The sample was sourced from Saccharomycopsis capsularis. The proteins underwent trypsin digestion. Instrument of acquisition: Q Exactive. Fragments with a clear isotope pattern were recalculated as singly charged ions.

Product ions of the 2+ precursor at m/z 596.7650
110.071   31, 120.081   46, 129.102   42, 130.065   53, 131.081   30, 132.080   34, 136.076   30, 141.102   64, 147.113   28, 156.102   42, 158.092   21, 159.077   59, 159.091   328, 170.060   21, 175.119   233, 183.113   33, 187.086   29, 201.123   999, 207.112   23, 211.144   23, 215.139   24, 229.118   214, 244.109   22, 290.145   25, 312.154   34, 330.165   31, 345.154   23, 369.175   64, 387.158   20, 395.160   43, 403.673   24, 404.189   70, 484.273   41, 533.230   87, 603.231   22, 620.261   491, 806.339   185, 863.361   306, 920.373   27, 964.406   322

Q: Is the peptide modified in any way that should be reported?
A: Negative.

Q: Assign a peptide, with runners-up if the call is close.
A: DITGWSENDR, 99%

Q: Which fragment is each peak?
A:
m/z 175.12: y1
m/z 290.15: y2
m/z 404.19: y3
m/z 533.23: y4
m/z 620.26: y5
m/z 806.34: y6
m/z 403.67: y6(2+)
m/z 863.36: y7
m/z 964.41: y8
m/z 229.12: b2
m/z 330.17: b3
m/z 158.09: y1-17
m/z 387.16: y3-17
m/z 603.23: y5-17
m/z 395.16: y6-17(2+)
m/z 312.15: b3-18
m/z 369.18: b4-18
m/z 201.12: a2
m/z 131.08: int. TG-28
m/z 159.08: int. TG
m/z 215.14: int. IT
m/z 244.11: int. GW
m/z 345.15: int. TGW
m/z 159.09: W immonium

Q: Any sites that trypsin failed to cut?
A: No missed sites.

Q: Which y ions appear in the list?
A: y1, y2, y3, y4, y5, y6, y7 and y8.

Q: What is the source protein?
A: Serine/threonine-protein phosphatase (DASC09_003850, A0AAV5QF20, Saccharomycopsis crataegensis), residues 212 to 221.